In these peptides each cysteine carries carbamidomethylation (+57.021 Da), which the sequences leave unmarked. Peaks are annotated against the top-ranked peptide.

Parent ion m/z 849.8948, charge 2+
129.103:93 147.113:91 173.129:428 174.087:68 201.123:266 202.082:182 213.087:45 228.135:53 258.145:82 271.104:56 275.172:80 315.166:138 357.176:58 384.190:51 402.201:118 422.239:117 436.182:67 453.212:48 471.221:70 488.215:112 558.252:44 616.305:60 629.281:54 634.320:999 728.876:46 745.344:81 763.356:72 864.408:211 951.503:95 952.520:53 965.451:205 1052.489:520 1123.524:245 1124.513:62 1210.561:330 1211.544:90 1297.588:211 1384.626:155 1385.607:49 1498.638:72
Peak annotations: 147.11 -> y1, 275.17 -> y2, 422.24 -> y3, 634.32 -> y5, 763.36 -> y6, 864.41 -> y7, 965.45 -> y8, 1052.49 -> y9, 1123.52 -> y10, 1210.56 -> y11, 1297.59 -> y12, 1384.63 -> y13, 201.12 -> b2, 315.17 -> b3, 402.20 -> b4, 129.10 -> y1-H2O, 258.15 -> y2-NH3, 616.31 -> y5-H2O, 745.34 -> y6-H2O, 384.19 -> b4-H2O, 471.22 -> b5-H2O, 558.25 -> b6-H2O, 173.13 -> a2, 174.09 -> NS-CO internal, 202.08 -> NS internal, 213.09 -> PD internal, 228.14 -> LN internal, 488.22 -> PDFQ internal
First choice: SLNSSSASTTEPDFQK (0.99)
Elemental formula: C70H111N19O30 | Calculated monoisotopic mass: 1697.7744 Da | Explained intensity: 87% | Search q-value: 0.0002 | Taxon: Homo sapiens | Stretches of unproven order: S1-L2, P12-D13

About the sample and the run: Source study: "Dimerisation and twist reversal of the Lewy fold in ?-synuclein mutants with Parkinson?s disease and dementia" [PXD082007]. Derived from Homo sapiens. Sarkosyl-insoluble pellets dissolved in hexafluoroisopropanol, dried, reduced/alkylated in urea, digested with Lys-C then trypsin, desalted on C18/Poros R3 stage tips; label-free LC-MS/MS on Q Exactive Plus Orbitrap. Recorded for this sample: material: brain; extract: sarkosyl-insoluble fraction; method: label-free LC-MS/MS, Q Exactive Plus. Peptides were generated by digestion with trypsin. Fragmentation used: HCD.